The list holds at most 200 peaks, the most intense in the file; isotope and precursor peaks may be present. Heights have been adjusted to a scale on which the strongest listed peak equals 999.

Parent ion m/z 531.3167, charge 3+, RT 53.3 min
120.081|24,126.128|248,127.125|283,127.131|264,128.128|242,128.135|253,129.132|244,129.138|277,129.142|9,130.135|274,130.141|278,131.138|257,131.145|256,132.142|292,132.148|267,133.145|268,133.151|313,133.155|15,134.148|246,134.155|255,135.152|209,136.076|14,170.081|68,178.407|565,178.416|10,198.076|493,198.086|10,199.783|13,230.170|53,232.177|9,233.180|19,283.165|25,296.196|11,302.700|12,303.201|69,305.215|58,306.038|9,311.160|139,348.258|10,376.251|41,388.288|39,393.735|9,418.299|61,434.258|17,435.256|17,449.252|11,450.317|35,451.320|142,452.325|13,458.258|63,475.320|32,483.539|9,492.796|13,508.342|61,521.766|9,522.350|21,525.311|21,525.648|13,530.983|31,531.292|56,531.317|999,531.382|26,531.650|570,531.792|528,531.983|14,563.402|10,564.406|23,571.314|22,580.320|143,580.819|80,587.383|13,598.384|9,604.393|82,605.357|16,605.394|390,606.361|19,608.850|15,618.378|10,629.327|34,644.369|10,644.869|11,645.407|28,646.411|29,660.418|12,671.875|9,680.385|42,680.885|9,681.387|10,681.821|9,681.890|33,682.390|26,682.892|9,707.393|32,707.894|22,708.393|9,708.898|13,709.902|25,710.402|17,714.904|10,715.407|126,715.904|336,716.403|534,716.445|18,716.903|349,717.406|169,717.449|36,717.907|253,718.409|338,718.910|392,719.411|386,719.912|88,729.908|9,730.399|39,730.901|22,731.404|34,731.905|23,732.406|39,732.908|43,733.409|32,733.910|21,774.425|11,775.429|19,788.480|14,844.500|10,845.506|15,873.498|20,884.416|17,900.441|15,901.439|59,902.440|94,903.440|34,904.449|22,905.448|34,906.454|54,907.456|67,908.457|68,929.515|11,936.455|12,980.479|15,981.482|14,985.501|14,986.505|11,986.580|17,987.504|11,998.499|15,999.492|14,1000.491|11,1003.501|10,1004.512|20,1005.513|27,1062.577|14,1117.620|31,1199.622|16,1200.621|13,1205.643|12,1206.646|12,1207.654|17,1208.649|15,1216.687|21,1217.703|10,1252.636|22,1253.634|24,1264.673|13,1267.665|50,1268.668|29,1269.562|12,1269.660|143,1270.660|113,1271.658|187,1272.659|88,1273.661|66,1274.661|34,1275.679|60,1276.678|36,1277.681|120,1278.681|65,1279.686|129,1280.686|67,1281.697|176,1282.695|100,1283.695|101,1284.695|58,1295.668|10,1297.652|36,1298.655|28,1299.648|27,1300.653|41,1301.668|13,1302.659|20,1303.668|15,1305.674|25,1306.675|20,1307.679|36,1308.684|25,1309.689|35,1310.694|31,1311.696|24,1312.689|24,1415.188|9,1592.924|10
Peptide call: (+304.21)-AVMISAIEK(+304.21) + a sodium ion in place of a proton (+21.982 Da) (site open) (25%) or none of these (75%)
Observed mass: 1590.928 Da
Peak identities: 451.320 y1 +K(+304.21) | 393.735 y4^2 +AIE(+21.98) | 873.498 y5 +S | 986.580 y6 +I | 1117.620 y7 +M | 1216.687 y8 +V | 608.850 y8^2 | 376.251 b1 +(+304.21)-A | 475.320 b2 +V | 606.361 b3 +M | 348.258 a1 | 525.311 prec-H2O^3 | 531.317 prec^3 | 305.215 tag ion | 126.128 tag reporter | 127.125 tag reporter | 127.131 tag reporter | 128.128 tag reporter | 128.135 tag reporter | 129.132 tag reporter | 129.138 tag reporter | 129.142 tag reporter | 130.135 tag reporter | 130.141 tag reporter | 131.138 tag reporter | 131.145 tag reporter | 132.142 tag reporter | 132.148 tag reporter | 133.145 tag reporter | 133.151 tag reporter | 133.155 tag reporter | 134.148 tag reporter | 134.155 tag reporter | 135.152 tag reporter | 452.325 y1 13C | 525.648 prec-H2O^3 13C | 531.650 prec^3 13C | 531.983 prec^3 13C2

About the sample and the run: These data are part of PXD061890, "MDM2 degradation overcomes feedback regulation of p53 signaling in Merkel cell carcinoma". The biological source of the sample is Homo sapiens. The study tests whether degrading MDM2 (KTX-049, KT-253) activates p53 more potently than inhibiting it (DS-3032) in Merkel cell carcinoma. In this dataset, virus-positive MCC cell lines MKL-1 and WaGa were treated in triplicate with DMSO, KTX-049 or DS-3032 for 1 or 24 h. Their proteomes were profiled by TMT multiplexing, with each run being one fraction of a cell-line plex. The proteins underwent trypsin digestion. The measurements used Orbitrap Fusion Lumos as the mass spectrometer and HCD for fragmentation.